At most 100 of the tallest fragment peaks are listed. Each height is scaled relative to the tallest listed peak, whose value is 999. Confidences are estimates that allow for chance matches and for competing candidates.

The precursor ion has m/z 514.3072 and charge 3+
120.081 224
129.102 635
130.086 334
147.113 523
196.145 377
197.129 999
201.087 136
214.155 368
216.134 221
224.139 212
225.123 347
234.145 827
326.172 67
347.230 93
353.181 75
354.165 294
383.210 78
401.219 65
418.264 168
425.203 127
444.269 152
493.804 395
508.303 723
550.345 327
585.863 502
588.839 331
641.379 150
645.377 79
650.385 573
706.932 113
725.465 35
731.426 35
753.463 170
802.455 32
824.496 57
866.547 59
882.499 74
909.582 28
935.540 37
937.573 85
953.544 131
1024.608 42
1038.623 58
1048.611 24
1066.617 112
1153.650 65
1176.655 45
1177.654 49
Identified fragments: 147.113 is y1 +K, 234.145 is y2 +S, 347.230 is y3 +L, 418.264 is y4 +A, 731.426 is y7 +IAE, 444.269 is y8^2+ +R, 493.804 is y9^2+ +V, 550.345 is y10^2+ +I, 585.863 is y11^2+ +A, 650.385 is y12^2+ +E, 706.932 is y13^2+ +L, 129.102 is y1-H2O, 130.086 is y1-NH3, 216.134 is y2-H2O, 641.379 is y12-H2O^2+, 224.139 is b2-H2O, 225.123 is b2-NH3, 353.181 is b3-H2O, 354.165 is b3-NH3, 425.203 is b4-NH3, 1177.654 is b11-NH3, 588.839 is b11-H2O^2+, 645.377 is b12-H2O^2+, 214.155 is a2, 508.303 is precursor-H2O^3+, 201.087 is int EA
Top hit: QLEAIVRIAEALSK
Confidence: 99%
Modified residues: none | Elemental formula: C68H121N19O21 | Bond coverage: 11 of 13 | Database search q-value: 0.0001 | Protein: DNA replication licensing factor MCM5 (Mcm5, P49718) | Protein positions: 612-625 | Protein's organism: Mus musculus | Precursor neutral mass: 1539.900 Da | Residues the ladder does not order: I8-E10

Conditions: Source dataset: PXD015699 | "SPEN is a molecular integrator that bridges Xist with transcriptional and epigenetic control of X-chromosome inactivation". Species sampled: Mus musculus. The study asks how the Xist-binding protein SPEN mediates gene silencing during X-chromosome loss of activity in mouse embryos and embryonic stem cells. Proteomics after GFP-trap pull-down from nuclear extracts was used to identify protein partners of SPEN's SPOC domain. The sample: material: nuclear extract; extract: GFP-trap immunoprecipitate. Digestion: trypsin. Mass spectrometer: Q Exactive HF-X. Fragmentation method: HCD.